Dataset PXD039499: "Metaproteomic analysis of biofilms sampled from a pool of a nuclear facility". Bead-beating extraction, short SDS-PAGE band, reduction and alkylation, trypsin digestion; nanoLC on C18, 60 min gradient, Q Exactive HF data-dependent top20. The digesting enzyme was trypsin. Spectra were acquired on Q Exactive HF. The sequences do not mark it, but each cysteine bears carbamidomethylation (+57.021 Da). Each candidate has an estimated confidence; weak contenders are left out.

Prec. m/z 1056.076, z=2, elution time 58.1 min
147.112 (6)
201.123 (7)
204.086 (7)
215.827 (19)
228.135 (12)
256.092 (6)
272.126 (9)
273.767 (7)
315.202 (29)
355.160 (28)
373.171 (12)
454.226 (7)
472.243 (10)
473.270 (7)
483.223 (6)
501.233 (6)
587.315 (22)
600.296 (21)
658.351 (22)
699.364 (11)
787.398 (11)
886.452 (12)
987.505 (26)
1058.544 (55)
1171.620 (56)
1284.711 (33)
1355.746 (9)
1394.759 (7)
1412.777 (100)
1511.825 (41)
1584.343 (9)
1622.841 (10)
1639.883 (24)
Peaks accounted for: none made
ID: not identified